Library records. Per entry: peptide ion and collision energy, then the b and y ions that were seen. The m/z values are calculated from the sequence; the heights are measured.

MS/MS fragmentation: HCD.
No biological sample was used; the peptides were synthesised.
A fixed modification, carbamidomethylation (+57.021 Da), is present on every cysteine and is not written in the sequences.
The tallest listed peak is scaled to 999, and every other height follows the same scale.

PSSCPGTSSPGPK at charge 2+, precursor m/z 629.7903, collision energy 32
147.113 2 <y1>
185.092 148 <b2>
244.166 40 <y2>
272.124 76 <b3>
301.187 23 <y3>
398.240 246 <y4>
414.217 98 <y9++>
432.155 162 <b4>
485.272 43 <y5>
494.232 75 <y10++>
529.208 11 <b5>
537.748 4 <y11++>
572.304 50 <y6>
581.264 7 <y12++>
586.229 2 <b6>
673.352 41 <y7>
687.277 2 <b7>
730.373 103 <y8>
774.309 5 <b8>
827.426 999 <y9>
861.341 9 <b9>
987.456 111 <y10>
1015.415 11 <b11>
1074.488 214 <y11>
1161.521 203 <y12>

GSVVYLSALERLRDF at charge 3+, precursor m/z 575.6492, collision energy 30
145.061 23 <b2>
166.086 47 <y1>
244.129 93 <b3>
281.113 5 <y2>
343.198 49 <b4>
353.703 9 <y5++>
418.225 4 <y6++>
437.214 2 <y3>
474.767 6 <y7++>
506.261 5 <b5>
510.285 23 <y8++>
550.298 6 <y4>
553.801 131 <y9++>
610.343 287 <y10++>
619.345 13 <b6>
691.875 999 <y11++>
706.399 9 <y5>
741.409 702 <y12++>
790.943 92 <y13++>

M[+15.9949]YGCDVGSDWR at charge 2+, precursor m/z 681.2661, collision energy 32
175.119 95 <y1>
311.106 260 <b2>
361.198 999 <y2>
368.127 110 <b3>
476.225 39 <y3>
497.706 7 <y8++>
528.158 18 <b4>
563.257 55 <y4>
607.748 8 <y10++>
620.279 507 <y5>
643.185 43 <b5>
719.347 305 <y6>
742.253 11 <b6>
834.374 228 <y7>
994.405 171 <y8>
1051.426 597 <y9>
1214.490 102 <y10>

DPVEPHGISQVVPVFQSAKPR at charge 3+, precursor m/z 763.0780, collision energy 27
213.087 42 <b2>
272.172 40 <y2>
312.155 59 <b3>
417.235 56 <y7++>
441.198 142 <b4>
471.304 28 <y4>
515.296 581 <y9++>
530.757 267 <b10++>
558.336 68 <y5>
564.830 67 <y10++>
580.291 392 <b11++>
629.825 116 <b12++>
678.351 34 <b13++>
686.394 86 <y6>
721.909 27 <y13++>
727.886 17 <b14++>
806.962 52 <y15++>
833.463 129 <y7>
845.415 32 <b8>
875.492 20 <y16++>
924.018 260 <y17++>
932.531 53 <y8>
988.539 51 <y18++>
1029.584 999 <y9>
1060.506 130 <b10>
1128.652 54 <y10>
1159.574 225 <b11>
1258.643 183 <b12>